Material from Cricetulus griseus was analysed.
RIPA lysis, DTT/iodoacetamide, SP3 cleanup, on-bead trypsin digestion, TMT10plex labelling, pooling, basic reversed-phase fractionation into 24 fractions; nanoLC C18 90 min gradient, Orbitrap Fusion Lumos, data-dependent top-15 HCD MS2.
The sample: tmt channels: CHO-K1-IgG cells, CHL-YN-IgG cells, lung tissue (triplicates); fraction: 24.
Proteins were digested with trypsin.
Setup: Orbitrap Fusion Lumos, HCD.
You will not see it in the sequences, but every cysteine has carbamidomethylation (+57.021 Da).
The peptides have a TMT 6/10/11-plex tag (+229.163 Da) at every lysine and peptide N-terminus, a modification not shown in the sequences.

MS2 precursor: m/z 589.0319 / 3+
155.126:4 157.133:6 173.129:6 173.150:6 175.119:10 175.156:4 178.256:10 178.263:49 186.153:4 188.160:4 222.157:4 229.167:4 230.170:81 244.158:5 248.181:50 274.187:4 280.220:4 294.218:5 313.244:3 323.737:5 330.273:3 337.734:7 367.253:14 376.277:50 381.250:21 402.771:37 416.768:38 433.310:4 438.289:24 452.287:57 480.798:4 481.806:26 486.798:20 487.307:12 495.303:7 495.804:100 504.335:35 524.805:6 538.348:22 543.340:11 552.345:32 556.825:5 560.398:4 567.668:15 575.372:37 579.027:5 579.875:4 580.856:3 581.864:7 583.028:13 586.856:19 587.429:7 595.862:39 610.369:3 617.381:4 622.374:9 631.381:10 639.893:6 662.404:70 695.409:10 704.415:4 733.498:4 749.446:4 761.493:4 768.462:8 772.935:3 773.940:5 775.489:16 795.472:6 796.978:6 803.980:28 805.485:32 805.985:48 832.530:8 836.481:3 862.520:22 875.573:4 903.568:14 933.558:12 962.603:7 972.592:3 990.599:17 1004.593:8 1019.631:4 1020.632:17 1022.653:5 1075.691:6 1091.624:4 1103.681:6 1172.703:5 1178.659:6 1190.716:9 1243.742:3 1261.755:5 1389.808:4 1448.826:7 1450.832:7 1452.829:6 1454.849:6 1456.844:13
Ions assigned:
mz,ion
376.277,y1 +K
504.335,y2 +Q
575.372,y3 +A
662.404,y4 +S
775.489,y5 +L
862.520,y6 +S
933.558,y7 +A
1004.593,y8 +A
1091.624,y9 +S
1178.659,y10 +S
587.429,b1 +K
294.218,b1²⁺
337.734,b2²⁺ +S
761.493,b3 +S
381.250,b3²⁺
832.530,b4 +A
416.768,b4²⁺
903.568,b5 +A
452.287,b5²⁺
990.599,b6 +S
495.804,b6²⁺
1103.681,b7 +L
552.345,b7²⁺
1190.716,b8 +S
595.862,b8²⁺
1261.755,b9 +A
631.381,b9²⁺
1389.808,b10 +Q
695.409,b10²⁺
487.307,y2-NH3
244.158,y2-NH3²⁺
972.592,b6-H2O
486.798,b6-H2O²⁺
543.340,b7-H2O²⁺
1172.703,b8-H2O
586.856,b8-H2O²⁺
1243.742,b9-H2O
622.374,b9-H2O²⁺
733.498,a3
875.573,a5
962.603,a6
1075.691,a7
583.028,prec-H2O³⁺
230.170,cleaved tag
Proposed peptide: KSSAASLSAQK - 0.99
Mods: only the fixed ones
Elemental formula: C68[13C]12H140N17[15N]3O23
Calculated monoisotopic mass: 1764.0714 Da
Precursor mass error: +1.4 ppm
Matched intensity: 59%
Bond coverage: 10 of 10
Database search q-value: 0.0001
Order taken from the database: none